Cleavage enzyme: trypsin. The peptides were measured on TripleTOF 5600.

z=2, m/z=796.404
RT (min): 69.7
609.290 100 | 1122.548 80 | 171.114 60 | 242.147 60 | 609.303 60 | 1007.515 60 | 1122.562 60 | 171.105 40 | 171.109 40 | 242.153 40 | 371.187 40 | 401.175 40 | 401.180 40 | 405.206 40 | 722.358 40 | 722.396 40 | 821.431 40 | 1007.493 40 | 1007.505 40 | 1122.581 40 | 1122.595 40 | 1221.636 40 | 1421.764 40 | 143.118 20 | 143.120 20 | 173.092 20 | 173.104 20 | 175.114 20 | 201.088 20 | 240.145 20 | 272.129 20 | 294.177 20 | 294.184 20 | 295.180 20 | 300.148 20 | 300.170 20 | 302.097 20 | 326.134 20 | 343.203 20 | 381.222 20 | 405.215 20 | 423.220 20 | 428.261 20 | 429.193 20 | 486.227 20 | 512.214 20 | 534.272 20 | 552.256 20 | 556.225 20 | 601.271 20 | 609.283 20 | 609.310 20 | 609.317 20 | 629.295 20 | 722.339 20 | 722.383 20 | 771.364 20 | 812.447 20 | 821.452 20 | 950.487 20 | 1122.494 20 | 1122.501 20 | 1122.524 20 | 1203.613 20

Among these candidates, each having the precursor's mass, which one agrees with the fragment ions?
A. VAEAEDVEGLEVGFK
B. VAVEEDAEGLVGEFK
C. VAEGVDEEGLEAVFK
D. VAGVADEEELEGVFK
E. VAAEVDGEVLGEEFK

Selected: E, VAAEVDGEVLGEEFK. Match counts for b and y ions: 3 for A, 3 for B, 2 for C, 5 for D and 13 for E.

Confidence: 99%
Fragment annotation:
a2+ 143.118
b2+ 171.114
b3+ 242.147
y2+ 294.184
DGE internal 302.097
b4+ 371.187
y3-H2O+ 405.215
y3+ 423.220
y4+ 552.256
y5+ 609.290
y6+ 722.383
b8+ 771.364
y7+ 821.431
y8+ 950.487
y9+ 1007.505
y10+ 1122.524
y11-H2O+ 1203.613